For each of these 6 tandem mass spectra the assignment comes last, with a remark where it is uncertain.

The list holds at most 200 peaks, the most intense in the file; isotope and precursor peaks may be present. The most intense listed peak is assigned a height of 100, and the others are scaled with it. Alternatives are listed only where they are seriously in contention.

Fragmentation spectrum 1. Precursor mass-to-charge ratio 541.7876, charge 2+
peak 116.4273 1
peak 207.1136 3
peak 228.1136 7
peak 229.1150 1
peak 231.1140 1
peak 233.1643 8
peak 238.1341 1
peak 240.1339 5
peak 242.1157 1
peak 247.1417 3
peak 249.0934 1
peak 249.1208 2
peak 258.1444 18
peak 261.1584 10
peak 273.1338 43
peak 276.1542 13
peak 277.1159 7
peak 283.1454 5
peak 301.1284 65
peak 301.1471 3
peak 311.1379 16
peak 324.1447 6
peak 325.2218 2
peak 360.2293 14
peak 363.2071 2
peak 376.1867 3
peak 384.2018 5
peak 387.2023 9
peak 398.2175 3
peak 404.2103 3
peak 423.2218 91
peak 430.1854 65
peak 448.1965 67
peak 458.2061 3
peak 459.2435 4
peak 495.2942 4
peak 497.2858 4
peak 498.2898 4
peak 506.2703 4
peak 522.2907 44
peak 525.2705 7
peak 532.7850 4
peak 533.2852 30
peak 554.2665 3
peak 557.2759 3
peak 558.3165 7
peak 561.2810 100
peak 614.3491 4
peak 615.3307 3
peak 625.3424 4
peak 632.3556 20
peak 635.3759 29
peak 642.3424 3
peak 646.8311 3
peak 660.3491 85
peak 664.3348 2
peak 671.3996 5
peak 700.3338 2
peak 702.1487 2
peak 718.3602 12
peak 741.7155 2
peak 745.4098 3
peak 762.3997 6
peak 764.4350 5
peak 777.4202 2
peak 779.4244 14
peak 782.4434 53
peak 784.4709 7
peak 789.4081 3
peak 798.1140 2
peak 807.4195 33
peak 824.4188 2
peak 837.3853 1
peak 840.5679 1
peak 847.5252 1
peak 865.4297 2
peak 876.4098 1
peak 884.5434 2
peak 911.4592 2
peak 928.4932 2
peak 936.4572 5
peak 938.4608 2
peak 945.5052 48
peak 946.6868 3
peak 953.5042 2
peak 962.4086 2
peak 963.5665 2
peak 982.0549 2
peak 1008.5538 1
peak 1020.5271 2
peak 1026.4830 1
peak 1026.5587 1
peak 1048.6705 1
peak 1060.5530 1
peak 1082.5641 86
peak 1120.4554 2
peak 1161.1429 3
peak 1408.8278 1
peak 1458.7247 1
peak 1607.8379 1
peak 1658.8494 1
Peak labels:
y2: 276.1542
y3: 423.2218
y4: 522.2907
y5: 635.3759
y6: 782.4434
y7: 945.5052
b2: 301.1284
b3: 448.1965
b4: 561.2810
b5: 660.3491
b6: 807.4195
b6^2+: 404.2103
b7: 936.4572
y2-18: 258.1444
y6-18: 764.4350
b3-18: 430.1854
b5-18: 642.3424
b6-18: 789.4081
a2: 273.1338
a4: 533.2852
a5: 632.3556
a6: 779.4244
prec-18^2+: 532.7850
prec: 1082.5641
int(FL-28): 233.1643
int(VF): 247.1417
int(FE-28): 249.1208
int(FL): 261.1584
int(FE): 277.1159
int(YF-28): 283.1454
int(YF): 311.1379
int(FLV): 360.2293
int(VFE): 376.1867
Top candidate: HYFLVFEK [99%]
Monoisotopic mass: 1081.5597 Da | Error: +0.9 ppm | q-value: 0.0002 | Order not fixed by the main ion series: none

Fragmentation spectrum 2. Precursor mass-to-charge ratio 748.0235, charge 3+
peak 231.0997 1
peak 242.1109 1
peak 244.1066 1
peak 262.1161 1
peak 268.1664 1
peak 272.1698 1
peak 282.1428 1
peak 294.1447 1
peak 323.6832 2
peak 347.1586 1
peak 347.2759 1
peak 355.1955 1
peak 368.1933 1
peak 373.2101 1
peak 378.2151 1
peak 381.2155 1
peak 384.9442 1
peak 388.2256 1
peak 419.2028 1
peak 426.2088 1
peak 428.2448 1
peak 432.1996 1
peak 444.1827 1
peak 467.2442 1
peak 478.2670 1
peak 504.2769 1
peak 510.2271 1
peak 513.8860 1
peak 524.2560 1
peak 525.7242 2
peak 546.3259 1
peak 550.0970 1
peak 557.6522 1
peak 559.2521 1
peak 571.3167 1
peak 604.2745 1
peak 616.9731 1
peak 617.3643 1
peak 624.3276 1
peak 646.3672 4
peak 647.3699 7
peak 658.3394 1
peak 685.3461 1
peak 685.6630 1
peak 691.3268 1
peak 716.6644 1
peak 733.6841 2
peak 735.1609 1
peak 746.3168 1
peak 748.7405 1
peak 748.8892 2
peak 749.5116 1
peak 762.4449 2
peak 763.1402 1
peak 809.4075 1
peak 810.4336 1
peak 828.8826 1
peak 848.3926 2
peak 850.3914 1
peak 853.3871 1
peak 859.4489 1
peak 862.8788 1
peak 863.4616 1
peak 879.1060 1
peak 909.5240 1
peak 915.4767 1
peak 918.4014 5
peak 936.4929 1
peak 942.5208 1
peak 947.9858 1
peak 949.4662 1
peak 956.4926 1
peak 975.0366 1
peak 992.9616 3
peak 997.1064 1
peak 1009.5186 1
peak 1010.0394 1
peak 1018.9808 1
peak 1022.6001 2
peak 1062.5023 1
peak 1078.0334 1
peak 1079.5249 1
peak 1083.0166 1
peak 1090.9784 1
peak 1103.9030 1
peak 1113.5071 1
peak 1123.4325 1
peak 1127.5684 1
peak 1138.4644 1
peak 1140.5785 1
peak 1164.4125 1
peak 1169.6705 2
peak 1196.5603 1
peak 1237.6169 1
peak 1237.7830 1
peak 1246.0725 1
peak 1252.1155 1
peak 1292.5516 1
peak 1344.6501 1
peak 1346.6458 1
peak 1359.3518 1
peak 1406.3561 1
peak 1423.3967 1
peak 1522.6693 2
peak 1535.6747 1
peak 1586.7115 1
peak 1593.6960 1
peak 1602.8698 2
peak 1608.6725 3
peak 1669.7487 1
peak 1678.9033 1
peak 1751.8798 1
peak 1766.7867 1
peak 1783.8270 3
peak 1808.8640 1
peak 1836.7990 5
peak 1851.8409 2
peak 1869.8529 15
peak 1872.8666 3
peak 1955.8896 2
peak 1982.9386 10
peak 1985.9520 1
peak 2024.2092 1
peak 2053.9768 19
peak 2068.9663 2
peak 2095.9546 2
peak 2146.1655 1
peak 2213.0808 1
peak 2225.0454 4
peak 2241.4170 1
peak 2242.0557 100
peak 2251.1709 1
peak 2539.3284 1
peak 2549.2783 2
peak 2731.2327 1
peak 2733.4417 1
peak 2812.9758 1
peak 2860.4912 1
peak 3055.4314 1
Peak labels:
y7: 863.4616
y9: 1079.5249
y12: 1522.6693
y13: 1669.7487
y15: 1869.8529
y16: 1982.9386
y17: 2053.9768
b4: 373.2101
b14: 1608.6725
b18: 2095.9546
y4-17: 504.2769
y5-17: 617.3643
y9-17: 1062.5023
y15-18: 1851.8409
y17-17^2+: 1018.9808
b3-18: 242.1109
b4-18: 355.1955
prec: 2242.0557
Top candidate: STAISLFYELSENDLNFIK and a calcium ion in place of two protons (+37.947 Da), position not fixed by the fragments [90%]

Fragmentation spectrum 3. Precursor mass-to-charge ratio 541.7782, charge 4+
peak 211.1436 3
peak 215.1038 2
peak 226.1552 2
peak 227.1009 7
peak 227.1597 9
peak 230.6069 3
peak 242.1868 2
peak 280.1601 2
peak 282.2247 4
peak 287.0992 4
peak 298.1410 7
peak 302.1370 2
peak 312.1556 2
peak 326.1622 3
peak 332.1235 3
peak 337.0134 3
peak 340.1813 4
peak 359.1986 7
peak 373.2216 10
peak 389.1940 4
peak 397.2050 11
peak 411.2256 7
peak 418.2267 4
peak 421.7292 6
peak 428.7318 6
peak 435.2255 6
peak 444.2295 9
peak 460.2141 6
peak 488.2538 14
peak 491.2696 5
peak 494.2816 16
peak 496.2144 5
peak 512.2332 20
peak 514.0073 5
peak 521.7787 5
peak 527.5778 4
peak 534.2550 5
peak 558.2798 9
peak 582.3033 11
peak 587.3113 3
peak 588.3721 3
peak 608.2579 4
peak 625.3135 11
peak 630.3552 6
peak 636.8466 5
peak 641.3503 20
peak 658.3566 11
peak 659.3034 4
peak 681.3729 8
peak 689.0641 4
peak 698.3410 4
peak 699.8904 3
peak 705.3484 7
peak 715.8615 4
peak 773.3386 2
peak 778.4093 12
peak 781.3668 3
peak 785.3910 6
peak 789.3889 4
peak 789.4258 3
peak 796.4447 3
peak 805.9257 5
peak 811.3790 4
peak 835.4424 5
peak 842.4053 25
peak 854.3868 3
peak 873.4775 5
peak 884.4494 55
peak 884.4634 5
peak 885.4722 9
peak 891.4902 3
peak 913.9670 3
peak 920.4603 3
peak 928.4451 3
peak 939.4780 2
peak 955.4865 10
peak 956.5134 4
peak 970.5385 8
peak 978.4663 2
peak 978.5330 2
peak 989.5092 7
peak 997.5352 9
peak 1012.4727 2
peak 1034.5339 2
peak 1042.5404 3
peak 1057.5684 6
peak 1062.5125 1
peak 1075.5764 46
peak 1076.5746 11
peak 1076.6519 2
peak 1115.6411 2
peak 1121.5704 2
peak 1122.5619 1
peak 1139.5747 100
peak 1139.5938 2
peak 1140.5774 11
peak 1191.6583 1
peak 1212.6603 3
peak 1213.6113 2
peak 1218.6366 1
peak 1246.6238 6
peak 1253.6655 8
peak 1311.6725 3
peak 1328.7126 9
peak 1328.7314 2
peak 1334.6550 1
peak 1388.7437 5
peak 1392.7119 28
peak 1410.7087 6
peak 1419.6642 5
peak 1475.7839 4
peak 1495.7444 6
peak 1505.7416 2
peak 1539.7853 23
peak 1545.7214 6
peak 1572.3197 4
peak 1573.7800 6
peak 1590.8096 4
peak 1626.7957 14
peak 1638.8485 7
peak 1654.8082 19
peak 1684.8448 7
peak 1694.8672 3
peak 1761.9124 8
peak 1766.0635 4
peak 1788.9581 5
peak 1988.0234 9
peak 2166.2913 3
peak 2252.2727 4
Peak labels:
y4: 558.2798
y5: 705.3484
y6: 842.4053
y7: 955.4865
y8: 1042.5404
y9: 1139.5747
y10^3+: 418.2267
y12: 1392.7119
y13: 1539.7853
y14: 1654.8082
b2: 211.1436
b3: 340.1813
b4: 411.2256
b6: 625.3135
y4-64: 494.2816
y5-64: 641.3503
y6-64: 778.4093
y7-64: 891.4902
y9-64: 1075.5764
y9-18: 1121.5704
y12-64: 1328.7126
y13-64: 1475.7839
y14-64: 1590.8096
int(PEA): 298.1410
int(PEAV): 397.2050
int(PEAVD): 512.2332
int(PSLHF): 582.3033
int(PEAVDF): 659.3034
int(PSLHFV): 681.3729
y9-64 iso1: 1076.5746
y9 iso1: 1140.5774
Top candidate: LPEAVDFGT[Dehydrated]LPSLHFVHM[Oxidation]R [85%]
Monoisotopic mass: 2163.0935 Da | Error: -4.5 ppm | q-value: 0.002 | Order not fixed by the main ion series: L1-P2, G8-T9, V16-R19

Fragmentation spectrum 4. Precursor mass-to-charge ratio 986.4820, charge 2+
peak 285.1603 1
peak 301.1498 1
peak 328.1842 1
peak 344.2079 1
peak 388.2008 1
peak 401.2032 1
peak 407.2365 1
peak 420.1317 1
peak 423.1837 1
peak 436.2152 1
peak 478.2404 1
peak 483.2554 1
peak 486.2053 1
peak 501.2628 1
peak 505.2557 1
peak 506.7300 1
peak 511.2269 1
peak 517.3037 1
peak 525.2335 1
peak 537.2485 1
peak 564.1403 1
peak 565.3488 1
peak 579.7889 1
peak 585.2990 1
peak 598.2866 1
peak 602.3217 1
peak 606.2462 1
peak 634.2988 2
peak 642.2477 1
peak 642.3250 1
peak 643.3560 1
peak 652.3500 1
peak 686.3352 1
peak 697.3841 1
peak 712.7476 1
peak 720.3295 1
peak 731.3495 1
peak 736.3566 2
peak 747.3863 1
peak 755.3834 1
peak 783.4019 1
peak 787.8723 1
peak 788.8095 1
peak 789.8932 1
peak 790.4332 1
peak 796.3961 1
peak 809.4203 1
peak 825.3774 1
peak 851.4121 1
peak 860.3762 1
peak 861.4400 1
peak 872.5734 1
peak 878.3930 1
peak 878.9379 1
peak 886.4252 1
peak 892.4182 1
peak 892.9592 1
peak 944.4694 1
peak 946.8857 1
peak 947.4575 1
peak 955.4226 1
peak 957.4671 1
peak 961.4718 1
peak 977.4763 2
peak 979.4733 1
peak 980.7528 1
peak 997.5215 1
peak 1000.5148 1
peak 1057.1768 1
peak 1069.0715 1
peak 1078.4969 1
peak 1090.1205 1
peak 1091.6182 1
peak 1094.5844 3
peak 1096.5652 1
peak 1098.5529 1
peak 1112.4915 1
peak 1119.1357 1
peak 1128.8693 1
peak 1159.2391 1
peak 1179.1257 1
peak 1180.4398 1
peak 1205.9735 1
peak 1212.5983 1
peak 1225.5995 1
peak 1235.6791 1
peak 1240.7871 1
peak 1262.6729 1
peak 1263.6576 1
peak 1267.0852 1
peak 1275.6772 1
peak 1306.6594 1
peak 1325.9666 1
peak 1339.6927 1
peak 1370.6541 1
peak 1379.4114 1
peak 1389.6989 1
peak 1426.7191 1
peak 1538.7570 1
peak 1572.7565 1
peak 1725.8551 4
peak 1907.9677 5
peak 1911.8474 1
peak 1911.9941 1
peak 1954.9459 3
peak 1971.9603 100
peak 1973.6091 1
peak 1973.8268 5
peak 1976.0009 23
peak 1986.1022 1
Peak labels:
y4: 505.2557
y5: 634.2988
y6: 747.3863
y8: 997.5215
y9: 1094.5844
y11: 1370.6541
y12^2+: 736.3566
y13: 1572.7565
y15^2+: 886.4252
b5: 501.2628
b6: 602.3217
b8: 878.3930
b11: 1225.5995
b14: 1538.7570
y11-64: 1306.6594
b5-18: 483.2554
b8-18: 860.3762
prec-18^2+: 977.4763
prec: 1971.9603
Top candidate: TVAQTTM[Oxidation]EPHLLEAC[Carbamidomethyl]VR [90%]
Monoisotopic mass: 1970.9554 Da | Error: -3.0 ppm | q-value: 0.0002 | Order not fixed by the main ion series: T1-V2, A3-Q4, M7-E8, H10-L11, C15-R17

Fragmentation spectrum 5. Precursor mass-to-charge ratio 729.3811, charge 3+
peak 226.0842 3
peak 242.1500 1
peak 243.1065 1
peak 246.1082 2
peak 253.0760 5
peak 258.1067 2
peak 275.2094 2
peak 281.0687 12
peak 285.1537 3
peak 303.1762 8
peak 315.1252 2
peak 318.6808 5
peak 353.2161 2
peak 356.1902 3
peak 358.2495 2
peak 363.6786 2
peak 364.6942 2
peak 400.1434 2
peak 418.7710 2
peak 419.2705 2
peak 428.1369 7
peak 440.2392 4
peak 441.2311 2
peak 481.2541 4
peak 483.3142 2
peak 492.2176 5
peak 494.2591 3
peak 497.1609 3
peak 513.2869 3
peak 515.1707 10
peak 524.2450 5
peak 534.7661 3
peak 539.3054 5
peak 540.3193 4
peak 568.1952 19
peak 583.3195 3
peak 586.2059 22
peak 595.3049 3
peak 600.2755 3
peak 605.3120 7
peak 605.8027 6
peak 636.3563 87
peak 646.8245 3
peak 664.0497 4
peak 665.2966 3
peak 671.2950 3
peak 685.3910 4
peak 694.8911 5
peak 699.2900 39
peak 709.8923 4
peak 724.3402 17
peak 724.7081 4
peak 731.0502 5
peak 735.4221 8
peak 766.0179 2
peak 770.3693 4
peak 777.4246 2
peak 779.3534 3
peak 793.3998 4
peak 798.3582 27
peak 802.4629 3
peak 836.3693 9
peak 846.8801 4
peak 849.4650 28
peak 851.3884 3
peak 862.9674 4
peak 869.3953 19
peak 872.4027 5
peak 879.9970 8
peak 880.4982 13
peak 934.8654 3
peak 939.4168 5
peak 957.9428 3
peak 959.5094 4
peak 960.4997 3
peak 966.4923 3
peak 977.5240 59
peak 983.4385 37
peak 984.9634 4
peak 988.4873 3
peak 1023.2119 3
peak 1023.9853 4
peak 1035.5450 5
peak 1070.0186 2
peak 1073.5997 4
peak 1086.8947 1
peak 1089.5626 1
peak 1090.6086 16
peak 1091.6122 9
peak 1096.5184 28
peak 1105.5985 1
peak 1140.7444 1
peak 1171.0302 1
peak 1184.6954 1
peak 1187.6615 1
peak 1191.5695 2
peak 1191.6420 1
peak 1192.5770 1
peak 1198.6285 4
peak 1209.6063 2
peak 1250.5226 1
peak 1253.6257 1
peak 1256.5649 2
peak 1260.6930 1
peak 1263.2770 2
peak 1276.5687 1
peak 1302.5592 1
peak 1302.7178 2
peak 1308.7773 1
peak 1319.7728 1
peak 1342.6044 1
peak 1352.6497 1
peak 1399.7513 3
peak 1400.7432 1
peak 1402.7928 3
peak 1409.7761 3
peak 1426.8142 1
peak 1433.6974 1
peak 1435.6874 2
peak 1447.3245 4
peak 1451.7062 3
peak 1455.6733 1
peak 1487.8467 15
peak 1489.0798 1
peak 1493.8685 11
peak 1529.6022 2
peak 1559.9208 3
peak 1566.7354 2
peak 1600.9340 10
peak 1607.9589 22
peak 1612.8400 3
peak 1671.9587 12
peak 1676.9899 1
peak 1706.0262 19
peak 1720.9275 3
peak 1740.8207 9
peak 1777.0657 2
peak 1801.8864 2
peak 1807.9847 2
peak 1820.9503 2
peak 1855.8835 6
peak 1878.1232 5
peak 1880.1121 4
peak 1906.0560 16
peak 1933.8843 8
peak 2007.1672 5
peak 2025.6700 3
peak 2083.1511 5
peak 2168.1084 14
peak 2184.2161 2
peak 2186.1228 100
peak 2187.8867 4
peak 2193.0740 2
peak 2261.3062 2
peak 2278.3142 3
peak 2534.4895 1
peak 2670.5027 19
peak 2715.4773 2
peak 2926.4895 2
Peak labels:
y2: 303.1762
y3: 440.2392
y4: 539.3054
y5: 636.3563
y5^2+: 318.6808
y6: 735.4221
y7: 849.4650
y8: 977.5240
y9: 1090.6086
y12^2+: 694.8911
y13: 1487.8467
y14: 1600.9340
y15: 1671.9587
y16^2+: 879.9970
y17: 1906.0560
b2: 281.0687
b3: 428.1369
b4: 515.1707
b5: 586.2059
b6: 699.2900
b7: 798.3582
b8: 869.3953
b9: 983.4385
b9^2+: 492.2176
b10: 1096.5184
b11: 1209.6063
b11^2+: 605.3120
b13: 1451.7062
y8-17: 960.4997
b4-18: 497.1609
b5-18: 568.1952
b8-18: 851.3884
b13-18: 1433.6974
a2: 253.0760
a3: 400.1434
a6: 671.2950
prec: 2186.1228
int(IQ): 242.1500
int(QN): 243.1065
int(VAN): 285.1537
int(IQN): 356.1902
y16^2+ iso1: 880.4982
y9 iso1: 1091.6122
Top candidate: C[Pyro-carbamidomethyl]HFSALVANIIQNVPVHQR [75%]

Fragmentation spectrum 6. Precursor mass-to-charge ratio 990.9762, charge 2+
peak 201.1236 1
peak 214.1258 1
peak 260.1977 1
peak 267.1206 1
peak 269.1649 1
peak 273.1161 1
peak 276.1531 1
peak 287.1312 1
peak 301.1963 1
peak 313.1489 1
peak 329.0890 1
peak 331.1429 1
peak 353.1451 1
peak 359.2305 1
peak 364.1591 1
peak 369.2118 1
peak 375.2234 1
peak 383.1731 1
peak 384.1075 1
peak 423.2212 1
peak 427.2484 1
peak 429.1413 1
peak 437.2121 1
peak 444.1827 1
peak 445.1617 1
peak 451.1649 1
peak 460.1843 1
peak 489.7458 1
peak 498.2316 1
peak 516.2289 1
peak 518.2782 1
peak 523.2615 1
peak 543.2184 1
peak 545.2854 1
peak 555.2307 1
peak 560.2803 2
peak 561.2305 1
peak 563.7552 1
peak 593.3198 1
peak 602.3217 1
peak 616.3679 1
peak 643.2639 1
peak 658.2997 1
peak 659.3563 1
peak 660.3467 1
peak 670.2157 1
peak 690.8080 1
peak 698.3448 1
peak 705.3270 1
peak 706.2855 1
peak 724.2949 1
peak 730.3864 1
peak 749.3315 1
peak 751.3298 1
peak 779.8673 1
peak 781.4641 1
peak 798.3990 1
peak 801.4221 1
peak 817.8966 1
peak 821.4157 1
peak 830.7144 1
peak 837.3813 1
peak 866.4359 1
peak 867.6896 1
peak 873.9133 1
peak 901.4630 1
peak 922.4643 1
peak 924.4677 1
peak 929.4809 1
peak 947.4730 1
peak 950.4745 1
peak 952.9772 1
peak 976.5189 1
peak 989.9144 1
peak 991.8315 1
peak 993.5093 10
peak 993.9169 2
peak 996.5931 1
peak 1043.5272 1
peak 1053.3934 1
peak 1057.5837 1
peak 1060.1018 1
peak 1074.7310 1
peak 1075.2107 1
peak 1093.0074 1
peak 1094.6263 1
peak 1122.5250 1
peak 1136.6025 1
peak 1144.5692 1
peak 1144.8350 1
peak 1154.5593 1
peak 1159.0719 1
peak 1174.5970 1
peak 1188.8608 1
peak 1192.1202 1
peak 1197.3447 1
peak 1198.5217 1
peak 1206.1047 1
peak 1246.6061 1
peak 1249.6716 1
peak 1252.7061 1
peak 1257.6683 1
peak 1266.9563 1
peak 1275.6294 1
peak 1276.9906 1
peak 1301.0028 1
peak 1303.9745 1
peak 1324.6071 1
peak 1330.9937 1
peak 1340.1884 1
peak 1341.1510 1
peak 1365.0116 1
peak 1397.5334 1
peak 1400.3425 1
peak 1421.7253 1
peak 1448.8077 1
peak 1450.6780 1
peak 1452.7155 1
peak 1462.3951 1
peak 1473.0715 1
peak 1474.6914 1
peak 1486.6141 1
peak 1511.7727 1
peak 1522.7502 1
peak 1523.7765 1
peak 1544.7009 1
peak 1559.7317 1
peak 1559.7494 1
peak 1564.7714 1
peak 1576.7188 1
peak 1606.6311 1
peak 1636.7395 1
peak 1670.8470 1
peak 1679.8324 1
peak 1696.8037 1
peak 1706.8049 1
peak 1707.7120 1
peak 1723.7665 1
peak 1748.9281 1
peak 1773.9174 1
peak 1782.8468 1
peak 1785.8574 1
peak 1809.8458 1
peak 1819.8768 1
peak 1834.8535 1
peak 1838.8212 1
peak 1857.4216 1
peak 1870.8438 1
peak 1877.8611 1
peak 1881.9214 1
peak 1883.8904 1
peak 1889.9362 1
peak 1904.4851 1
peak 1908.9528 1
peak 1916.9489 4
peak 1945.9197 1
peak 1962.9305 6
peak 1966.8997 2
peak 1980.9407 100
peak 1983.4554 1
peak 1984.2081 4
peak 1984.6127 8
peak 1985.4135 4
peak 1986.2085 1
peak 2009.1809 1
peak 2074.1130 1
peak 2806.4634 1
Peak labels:
y2: 276.1531
y3: 423.2212
y4: 560.2803
y5: 659.3563
y6: 730.3864
y7: 801.4221
y8: 929.4809
y9: 1043.5272
y10: 1144.5692
y11: 1257.6683
y15: 1782.8468
y16: 1883.8904
b3: 313.1489
b4: 460.1843
b5: 561.2305
b6: 724.2949
b7: 837.3813
b14^2+: 779.8673
b16: 1834.8535
b5-18: 543.2184
b6-18: 706.2855
prec: 1980.9407
Top candidate: PTNM[Oxidation]TYITNQAAVHFEK [60%]

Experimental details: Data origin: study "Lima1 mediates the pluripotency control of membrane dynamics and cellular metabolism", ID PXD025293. The biological source of the sample is Mus musculus. Proteolysis was carried out with trypsin. Analysis was carried out on timsTOF Pro. Multiply charged fragments may be listed at their singly charged m/z, since the data were charge-deconvoluted.